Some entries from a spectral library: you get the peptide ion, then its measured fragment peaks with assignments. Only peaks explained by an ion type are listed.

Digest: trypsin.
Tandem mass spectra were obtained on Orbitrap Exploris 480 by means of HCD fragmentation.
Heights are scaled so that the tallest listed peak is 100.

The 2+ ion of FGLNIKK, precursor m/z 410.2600
[120.081,100%] "Imm-F"
[129.103,16%] "y1-18"
[130.087,7%] "y1-17"
[143.119,2%] "internal-GL-28"
[147.114,14%] "y1"
[171.114,3%] "internal-GL"
[177.103,7%] "a2"
[200.141,4%] "internal-LN-28"
[205.098,12%] "b2"
[228.135,6%] "internal-LN"
[242.188,3%] "internal-IK"
[257.199,2%] "y2-18"
[275.209,10%] "y2"
[285.157,8%] "internal-GLN"
[308.215,4%] "y5(2+)"
[318.184,2%] "b3"
[336.727,4%] "y6(2+)"
[388.294,4%] "y3"
[398.241,5%] "internal-GLNI"
[401.748,3%] "precursor-17(2+)"
[415.200,1%] "b4-17"
[432.227,4%] "b4"
[485.314,2%] "y4-17"
[502.338,13%] "y4"
[517.319,2%] "a5"
[545.310,1%] "b5"
[615.422,15%] "y5"
[655.420,1%] "y6-17"
[672.444,51%] "y6"
Probability correct: 99%